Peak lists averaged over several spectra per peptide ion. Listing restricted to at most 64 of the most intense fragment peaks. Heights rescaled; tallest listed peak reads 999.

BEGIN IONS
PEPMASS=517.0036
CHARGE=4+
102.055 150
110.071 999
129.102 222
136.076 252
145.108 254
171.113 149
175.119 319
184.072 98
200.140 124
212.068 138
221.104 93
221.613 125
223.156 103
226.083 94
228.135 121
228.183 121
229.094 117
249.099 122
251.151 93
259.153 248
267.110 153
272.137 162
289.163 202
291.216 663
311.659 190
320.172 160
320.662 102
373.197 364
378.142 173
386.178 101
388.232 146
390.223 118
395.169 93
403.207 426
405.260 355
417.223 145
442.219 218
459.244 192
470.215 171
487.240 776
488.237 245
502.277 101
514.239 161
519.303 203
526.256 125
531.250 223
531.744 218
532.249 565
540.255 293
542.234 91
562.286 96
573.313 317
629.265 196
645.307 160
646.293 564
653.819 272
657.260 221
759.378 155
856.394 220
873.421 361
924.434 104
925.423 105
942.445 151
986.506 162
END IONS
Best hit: (itraq4)-NNNPTQEHININENNR, probability 0.99
PTMs: an iTRAQ 4-plex tag on the N-terminus
Formula: C80[13C]3H133N30[15N]O31
Matched intensity: 67%
Peak labels: 110.071 is imm(H), 487.240 is b3, 532.249 is y4, 646.293 is y5, 403.207 is y3, 373.197 is b2, 873.421 is y7, 175.119 is y1, 540.255 is b8 2+, 653.819 is b10 2+, 145.108 is intact tag, 259.153 is b1, 488.237 is b3 iso1, 531.250 is b8-H2O 2+, 856.394 is y7-NH3, 531.744 is b8-NH3 2+, 289.163 is y2, 629.265 is y5-NH3, 459.244 is a3, 470.215 is b3-NH3, 272.137 is y2-NH3, 986.506 is y8, 514.239 is y4-H2O, 645.307 is b10-NH3 2+, 759.378 is y6, 267.110 is internal-EH, 942.445 is b7, 102.055 is imm(E), 200.140 is internal-IN-CO, 249.099 is internal-EH-H2O, 228.135 is internal-IN, 229.094 is internal-NN, 925.423 is b7-NH3, 924.434 is b7-H2O, 223.156 is internal-HI-CO, 386.178 is y3-NH3, 562.286 is y9 2+, 251.151 is internal-HI, 395.169 is internal-QEH

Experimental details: In terms of species, the sample is from Plasmodium falciparum. Fragmentation type: HCD.